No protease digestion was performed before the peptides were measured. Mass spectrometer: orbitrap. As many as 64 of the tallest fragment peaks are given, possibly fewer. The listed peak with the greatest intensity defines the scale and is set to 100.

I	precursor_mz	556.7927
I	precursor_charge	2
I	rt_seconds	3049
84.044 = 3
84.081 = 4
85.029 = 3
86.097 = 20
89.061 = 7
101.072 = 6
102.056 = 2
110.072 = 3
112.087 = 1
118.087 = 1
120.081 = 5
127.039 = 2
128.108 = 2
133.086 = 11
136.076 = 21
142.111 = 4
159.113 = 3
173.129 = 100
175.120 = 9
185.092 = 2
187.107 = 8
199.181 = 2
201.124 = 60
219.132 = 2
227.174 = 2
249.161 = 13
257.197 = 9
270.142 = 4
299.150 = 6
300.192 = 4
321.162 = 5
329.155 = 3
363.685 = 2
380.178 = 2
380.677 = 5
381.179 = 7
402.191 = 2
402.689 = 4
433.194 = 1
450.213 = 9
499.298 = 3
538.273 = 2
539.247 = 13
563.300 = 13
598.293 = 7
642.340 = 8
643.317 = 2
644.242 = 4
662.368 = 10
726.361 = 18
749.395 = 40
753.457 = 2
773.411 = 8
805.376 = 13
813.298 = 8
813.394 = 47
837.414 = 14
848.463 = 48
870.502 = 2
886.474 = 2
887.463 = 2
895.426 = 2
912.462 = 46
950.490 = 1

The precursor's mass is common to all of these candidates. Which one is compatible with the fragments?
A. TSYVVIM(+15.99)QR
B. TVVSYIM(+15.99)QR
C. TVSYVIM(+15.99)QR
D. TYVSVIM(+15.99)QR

B = TVVSYIM(+15.99)QR. Match counts for b and y ions: 4 for A, 9 for B, 6 for C and 6 for D.

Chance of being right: 99%
Annotation: y1 at 175.120 | y3 at 450.213 | y4 at 563.300 | y5 at 726.361 | y5^2+ at 363.685 | y6 at 813.394 | y7 at 912.462 | b2 at 201.124 | b3 at 300.192 | y4-CH4SO at 499.298 | y5-CH4SO at 662.368 | y6-CH4SO at 749.395 | y7-CH4SO at 848.463 | a2 at 173.129 | internal-VS-CO at 159.113 | internal-VS at 187.107 | Q-NH3 immonium at 84.044 | L/I immonium at 86.097 | Q immonium at 101.072 | R-NH3 immonium at 112.087 | Y immonium at 136.076